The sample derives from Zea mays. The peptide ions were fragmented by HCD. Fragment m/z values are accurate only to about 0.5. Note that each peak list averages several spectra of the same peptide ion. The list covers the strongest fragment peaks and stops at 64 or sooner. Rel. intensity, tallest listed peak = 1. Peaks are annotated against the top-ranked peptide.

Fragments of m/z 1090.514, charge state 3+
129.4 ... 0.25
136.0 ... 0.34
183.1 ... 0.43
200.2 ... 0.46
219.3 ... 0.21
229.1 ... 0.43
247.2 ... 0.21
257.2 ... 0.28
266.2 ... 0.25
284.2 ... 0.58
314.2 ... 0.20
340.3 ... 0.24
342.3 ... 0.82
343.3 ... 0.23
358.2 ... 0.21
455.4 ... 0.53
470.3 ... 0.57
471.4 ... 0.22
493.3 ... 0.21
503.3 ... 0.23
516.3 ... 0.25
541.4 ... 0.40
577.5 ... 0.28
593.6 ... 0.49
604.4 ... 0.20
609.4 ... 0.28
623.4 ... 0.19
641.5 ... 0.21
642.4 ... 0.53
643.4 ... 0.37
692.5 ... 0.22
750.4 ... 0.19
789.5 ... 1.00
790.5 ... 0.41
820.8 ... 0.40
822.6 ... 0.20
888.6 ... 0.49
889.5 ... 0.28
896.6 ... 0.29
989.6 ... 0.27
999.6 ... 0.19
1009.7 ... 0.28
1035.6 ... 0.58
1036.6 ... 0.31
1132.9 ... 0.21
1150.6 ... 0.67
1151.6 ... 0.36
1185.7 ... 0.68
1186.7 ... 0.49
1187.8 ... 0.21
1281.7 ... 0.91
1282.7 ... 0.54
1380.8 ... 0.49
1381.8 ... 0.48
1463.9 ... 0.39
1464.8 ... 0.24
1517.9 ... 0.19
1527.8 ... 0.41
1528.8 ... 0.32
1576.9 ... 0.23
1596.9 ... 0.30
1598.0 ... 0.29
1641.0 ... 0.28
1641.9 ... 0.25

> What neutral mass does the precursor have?
3268.520 Da, from (m/z − 1.00728) × 3.

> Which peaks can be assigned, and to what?
imm Y 136.0
b2 200.2
a3 229.1
b3 257.2
y2-H2O 266.2
y2 284.2
b4-H2O 340.3
b4 358.2
y4 470.3
y4+i 471.4
a5 493.3
b5-H2O 503.3
y5 541.4
b6-H2O 604.4
y11²⁺ 641.5
y6 642.4
y7 789.5
y7+i 790.5
y14²⁺ 820.8
y8 888.6
y8+i 889.5
y9 1035.6
y9+i 1036.6
y10 1150.6
y10+i 1151.6
y11 1281.7
y11+i 1282.7
y12 1380.8
y12+i 1381.8
y13 1527.8
y13+i 1528.8
y14 1641.0
y14+i 1641.9

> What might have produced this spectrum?
AQGTYTFADQQTFGLLM[Oxidation]VMDFVFTAGEHK, probability 98%

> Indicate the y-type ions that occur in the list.
y2, y4, y5, y6, y7, y8, y9, y10, y11, y12, y13 and y14.